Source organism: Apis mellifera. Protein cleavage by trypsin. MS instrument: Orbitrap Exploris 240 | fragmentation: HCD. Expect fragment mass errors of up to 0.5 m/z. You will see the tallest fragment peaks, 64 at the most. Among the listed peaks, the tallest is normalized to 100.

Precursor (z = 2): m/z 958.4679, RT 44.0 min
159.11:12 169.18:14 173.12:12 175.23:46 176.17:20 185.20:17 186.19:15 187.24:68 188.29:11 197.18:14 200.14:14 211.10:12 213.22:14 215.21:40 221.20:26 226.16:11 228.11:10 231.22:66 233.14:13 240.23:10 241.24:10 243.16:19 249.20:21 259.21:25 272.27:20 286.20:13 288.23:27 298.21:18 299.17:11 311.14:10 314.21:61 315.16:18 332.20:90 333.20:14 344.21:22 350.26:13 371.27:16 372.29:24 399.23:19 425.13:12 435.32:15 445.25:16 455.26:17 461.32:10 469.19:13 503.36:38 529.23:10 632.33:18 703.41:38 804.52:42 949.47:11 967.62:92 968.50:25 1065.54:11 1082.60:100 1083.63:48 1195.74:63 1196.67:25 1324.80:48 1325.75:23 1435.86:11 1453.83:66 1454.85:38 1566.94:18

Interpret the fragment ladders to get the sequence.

Precursor m/z 958.4679 at 2+ works out to 1914.921 Da neutral mass.

y series, read from the C-terminus, beginning at water plus a proton (19.018):
y1 175.23: +156.21 = R
y2 288.23: +113.00 = L/I
y4 503.36: +215.13 = a gap (could be K/Q + S, or N + T, in either order)
y5 632.33: +128.97 = E
y6 703.41: +71.08 = A
y7 804.52: +101.11 = T
y8 967.62: +163.10 = Y
y9 1082.60: +114.98 = D
y10 1195.74: +113.14 = L/I
y11 1324.80: +129.06 = E
y12 1453.83: +129.03 = E
y13 1566.94: +113.11 = L/I
MH+ - last y ion: 348.99 = a gap (could be W + Y, in either order)

Take a proton (1.007) as the start and read the b series from the N-terminus:
b2 249.20: +248.19 = a gap (could be F + T, or M(+15.99) + T, in either order)
b3 350.26: +101.06 = T

What the steps support is <gap 248.19>TLEELDYTAE<gap 215.13>LR; they leave the rest open. Each L may be isoleucine.

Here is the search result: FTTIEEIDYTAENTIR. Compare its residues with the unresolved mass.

248.19 = FT (calculated 248.116)
215.13 = NT (calculated 215.091)
Whole peptide: calculated 1914.921 Da, measured 1914.921.

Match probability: 99%
Peaks accounted for: y1 175.23 | y2 288.23 | y4 503.36 | y5 632.33 | y6 703.41 | y7 804.52 | y8 967.62 | y9 1082.60 | y10 1195.74 | y11 1324.80 | y12 1453.83 | y13 1566.94 | b2 249.20 | b3 350.26 | y3-H2O 371.27 | y3-NH3 372.29 | y9-NH3 1065.54 | b2-H2O 231.22 | b3-H2O 332.20 | b4-H2O 445.25 | a2 221.20 | a4 435.32 | y8+i 968.50 | y9+i 1083.63 | y10+i 1196.67 | y11+i 1325.75 | y12+i 1454.85